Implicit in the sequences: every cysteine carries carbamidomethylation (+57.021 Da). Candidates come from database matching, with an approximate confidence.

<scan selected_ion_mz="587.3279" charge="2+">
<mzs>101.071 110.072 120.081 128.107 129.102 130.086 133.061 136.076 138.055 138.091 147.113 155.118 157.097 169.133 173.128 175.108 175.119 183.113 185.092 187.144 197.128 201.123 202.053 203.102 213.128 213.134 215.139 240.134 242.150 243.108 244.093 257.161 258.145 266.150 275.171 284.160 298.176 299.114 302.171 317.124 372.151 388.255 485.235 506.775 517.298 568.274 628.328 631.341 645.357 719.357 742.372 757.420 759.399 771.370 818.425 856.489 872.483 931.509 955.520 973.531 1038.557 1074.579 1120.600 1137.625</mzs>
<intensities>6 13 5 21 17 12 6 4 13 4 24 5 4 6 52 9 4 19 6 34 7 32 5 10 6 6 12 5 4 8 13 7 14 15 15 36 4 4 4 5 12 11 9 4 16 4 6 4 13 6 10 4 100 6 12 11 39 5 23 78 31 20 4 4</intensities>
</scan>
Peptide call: VTTINQEIQK (prob. 0.99)
Mods: none
Elemental formula: C50H88N14O18
Theoretical neutral mass: 1172.6401 Da
Error: +1.0 ppm
Cleavages seen: 9 of 9
From protein: Kinetochore protein Nuf2 (NUF2, Q9BZD4)
Fragment matches: 101.071 immonium Q | 129.102 y1-H2O+ | 130.086 y1-NH3+ | 147.113 y1+ | 173.128 a2+ | 175.108 int. TT-CO | 183.113 b2-H2O+ | 185.092 int. TT-H2O | 187.144 int. TI-CO | 197.128 int. TI-H2O | 201.123 b2+ | 203.102 int. TT | 215.139 int. TI | 242.150 int. IQ | 243.108 int. NQ | 257.161 y2-H2O+ | 258.145 y2-NH3+ | 275.171 y2+ | 284.160 b3-H2O+ | 302.171 b3+ | 372.151 int. NQE | 388.255 y3+ | 485.235 int. INQE | 517.298 y4+ | 628.328 y5-NH3+ | 645.357 y5+ | 742.372 y6-NH3+ | 759.399 y6+ | 872.483 y7+ | 955.520 y8-H2O+ | 973.531 y8+ | 1074.579 y9+

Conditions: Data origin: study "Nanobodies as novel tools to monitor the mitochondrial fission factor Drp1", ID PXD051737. The sample material stems from Homo sapiens. Conditions of this sample: strain: U2OS; material: cell lysate pull-down (bound fraction); extract: nanotrap immunoprecipitation. Protein digestion was performed with trypsin. Data were collected on Q Exactive HF. The software merged each recognised isotope cluster into one peak at charge 1.